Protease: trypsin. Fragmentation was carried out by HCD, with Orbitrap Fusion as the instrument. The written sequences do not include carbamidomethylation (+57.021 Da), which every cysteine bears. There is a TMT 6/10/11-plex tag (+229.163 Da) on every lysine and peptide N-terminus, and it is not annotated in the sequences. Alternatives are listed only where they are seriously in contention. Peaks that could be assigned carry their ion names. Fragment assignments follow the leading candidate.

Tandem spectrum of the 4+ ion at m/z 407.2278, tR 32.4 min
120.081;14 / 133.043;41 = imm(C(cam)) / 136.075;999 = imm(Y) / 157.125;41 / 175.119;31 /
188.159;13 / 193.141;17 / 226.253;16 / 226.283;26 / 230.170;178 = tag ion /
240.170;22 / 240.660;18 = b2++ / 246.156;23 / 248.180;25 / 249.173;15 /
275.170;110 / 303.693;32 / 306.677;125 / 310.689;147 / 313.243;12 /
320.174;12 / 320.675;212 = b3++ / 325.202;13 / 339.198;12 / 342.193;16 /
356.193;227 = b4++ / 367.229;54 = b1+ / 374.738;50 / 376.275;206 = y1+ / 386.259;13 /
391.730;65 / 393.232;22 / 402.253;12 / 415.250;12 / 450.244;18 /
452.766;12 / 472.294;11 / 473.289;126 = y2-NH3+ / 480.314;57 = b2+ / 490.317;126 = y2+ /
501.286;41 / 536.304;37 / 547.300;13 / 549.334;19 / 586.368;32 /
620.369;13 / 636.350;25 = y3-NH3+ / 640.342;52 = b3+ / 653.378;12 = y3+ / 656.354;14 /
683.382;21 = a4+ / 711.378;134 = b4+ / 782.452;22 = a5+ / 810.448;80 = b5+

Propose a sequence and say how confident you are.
{"HLCAVYYNK": "99%"}

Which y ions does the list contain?
y1, y2 and y3.

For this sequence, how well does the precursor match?
Compared with the calculated m/z (407.2273), the error amounts to +1.2 ppm.

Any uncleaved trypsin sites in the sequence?
None.

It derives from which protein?
Phenylalanine--tRNA ligase beta subunit (FARSB, Q9NSD9), residues 496 to 504.